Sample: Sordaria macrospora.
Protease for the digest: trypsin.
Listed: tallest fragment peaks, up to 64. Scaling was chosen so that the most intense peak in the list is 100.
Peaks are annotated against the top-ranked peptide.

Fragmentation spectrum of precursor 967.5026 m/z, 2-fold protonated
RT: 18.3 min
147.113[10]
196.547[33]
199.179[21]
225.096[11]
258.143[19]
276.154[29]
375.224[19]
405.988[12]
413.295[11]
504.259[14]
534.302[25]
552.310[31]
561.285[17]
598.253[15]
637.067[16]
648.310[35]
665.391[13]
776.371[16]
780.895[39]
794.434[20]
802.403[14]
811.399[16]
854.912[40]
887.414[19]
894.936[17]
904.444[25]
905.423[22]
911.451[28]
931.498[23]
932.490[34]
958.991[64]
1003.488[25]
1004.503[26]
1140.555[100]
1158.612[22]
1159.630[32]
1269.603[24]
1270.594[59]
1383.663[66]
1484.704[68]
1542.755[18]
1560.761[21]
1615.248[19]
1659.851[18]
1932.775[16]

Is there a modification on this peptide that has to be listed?
No, there is none to report.

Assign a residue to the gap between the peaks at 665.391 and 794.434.
Measured gap 129.043 versus residue mass 129.043: a match to glutamate (E).

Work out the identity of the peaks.
147.113 (y1) | 199.179 (a2) | 225.096 (internal SH) | 258.143 (y2-H2O) | 276.154 (y2) | 375.224 (y3) | 504.259 (y4) | 534.302 (b5-H2O) | 552.310 (b5) | 561.285 (y5) | 648.310 (y6) | 665.391 (b6) | 776.371 (y7) | 794.434 (b7) | 802.403 (y14-NH3²⁺) | 887.414 (y8-NH3) | 904.444 (y8) | 931.498 (b8) | 958.991 (precursor-NH3²⁺) | 1003.488 (y9) | 1140.555 (y10) | 1158.612 (b10) | 1269.603 (y11) | 1542.755 (b14-NH3)

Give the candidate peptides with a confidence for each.
ILSHTIEHVQQSGEVEK
How sure: 99%